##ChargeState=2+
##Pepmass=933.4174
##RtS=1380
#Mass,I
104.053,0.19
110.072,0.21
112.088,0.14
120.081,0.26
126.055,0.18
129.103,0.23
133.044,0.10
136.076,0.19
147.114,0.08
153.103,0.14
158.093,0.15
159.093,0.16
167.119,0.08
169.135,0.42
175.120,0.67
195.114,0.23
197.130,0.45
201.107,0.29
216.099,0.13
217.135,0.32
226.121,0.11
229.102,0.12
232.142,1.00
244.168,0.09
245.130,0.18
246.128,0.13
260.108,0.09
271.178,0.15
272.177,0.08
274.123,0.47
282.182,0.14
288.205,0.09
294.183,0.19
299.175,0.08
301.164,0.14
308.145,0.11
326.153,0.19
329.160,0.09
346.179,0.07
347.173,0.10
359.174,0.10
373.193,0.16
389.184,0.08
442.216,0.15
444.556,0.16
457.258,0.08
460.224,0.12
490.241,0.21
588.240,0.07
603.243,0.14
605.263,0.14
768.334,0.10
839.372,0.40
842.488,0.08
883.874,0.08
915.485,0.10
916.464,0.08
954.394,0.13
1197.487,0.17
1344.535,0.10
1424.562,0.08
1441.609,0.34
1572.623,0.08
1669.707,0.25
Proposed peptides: {"VPPMPFNEDAYN(+0.98)GSNGR": "80%", "VPPMPFNEDAYNGSN(+0.98)GR": "15%"}
Localization is not certain.
Protein match: Fatty-acid amide hydrolase 1 (CLF_110064, G7YK67) | Protein's organism: Clonorchis sinensis
Marked peaks, taking the likeliest candidate: {"232.142": "y2", "175.120": "y1", "197.130": "b2", "169.135": "a2", "839.372": "y8", "1441.609": "y13", "217.135": "internal PF-CO", "201.107": "internal PM-CO", "120.081": "imm. F", "1669.707": "y15", "195.114": "internal PP", "490.241": "y5", "104.053": "imm. M", "136.076": "imm. Y", "326.153": "internal PPM", "294.183": "b3", "245.130": "internal PF", "1197.487": "y11", "158.093": "y1-NH3", "605.263": "y6", "112.088": "imm. R-NH3", "603.243": "internal PFNED", "954.394": "y9", "229.102": "internal PM", "1344.535": "y12", "359.174": "internal PFN", "768.334": "y7", "329.160": "y3-NH3", "1572.623": "y14", "883.874": "y16^2", "1424.562": "y13-NH3", "167.119": "internal PP-CO", "588.240": "y6-NH3", "346.179": "y3"}

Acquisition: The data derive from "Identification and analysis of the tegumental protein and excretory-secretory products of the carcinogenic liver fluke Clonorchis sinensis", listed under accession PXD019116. Organisms in this study: Rattus norvegicus and Clonorchis sinensis. The sample: time: adult stage. The enzyme used for digestion was trypsin. Measured on LTQ Orbitrap Elite.